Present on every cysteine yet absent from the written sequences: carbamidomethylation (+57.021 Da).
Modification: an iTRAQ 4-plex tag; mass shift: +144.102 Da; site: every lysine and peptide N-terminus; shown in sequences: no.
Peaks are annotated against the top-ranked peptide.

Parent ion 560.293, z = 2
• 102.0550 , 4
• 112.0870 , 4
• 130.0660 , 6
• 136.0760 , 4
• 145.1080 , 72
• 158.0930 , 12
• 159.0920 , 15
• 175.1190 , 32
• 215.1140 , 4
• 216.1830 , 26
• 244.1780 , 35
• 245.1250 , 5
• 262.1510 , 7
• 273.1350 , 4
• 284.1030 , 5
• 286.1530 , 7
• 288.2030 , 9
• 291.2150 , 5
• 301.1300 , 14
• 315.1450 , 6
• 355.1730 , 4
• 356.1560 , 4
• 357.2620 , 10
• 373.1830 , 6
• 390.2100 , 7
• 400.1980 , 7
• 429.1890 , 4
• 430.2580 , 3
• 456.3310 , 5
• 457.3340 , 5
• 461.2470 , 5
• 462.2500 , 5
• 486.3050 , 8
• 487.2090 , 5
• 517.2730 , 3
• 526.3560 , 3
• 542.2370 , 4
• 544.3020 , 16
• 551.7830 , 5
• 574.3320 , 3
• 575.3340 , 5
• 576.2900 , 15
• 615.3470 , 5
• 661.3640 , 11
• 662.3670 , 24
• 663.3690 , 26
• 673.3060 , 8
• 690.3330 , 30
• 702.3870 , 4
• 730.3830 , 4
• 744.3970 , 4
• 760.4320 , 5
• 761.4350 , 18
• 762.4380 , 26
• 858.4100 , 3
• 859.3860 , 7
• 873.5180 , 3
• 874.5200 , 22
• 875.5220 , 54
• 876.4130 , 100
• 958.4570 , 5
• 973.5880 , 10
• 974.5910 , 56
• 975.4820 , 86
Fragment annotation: 175.1190 y1, 262.1510 y2, 390.2100 y3, 576.2900 y4, 690.3330 y5, 876.4130 y6, 244.1780 b1, 430.2580 b2, 544.3020 b3, 730.3830 b4, 158.0930 y1-NH3, 245.1250 y2-NH3, 373.1830 y3-NH3, 673.3060 y5-NH3, 858.4100 y6-H2O, 859.3860 y6-NH3, 216.1830 a1, 702.3870 a4, 551.7830 parent-NH3++, 429.1890 NWQ internal, 487.2090 WNW internal, 112.0870 imm(R-NH3), 159.0920 imm(W), 145.1080 intact tag
Best hit: VWNWQSR (almost certain, 99%)
Calculated mass: 1118.5743 Da
Backbone bonds with an ion: 6 of 6
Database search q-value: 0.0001
Protein's organism: Mus musculus

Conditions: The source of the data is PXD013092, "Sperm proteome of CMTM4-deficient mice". The sample analysed here came from Mus musculus. Recorded for this sample: material: sperm; itraq mix: Cmtm4 knockout and wild type. enzyme=trypsin. Instrument = Q Exactive.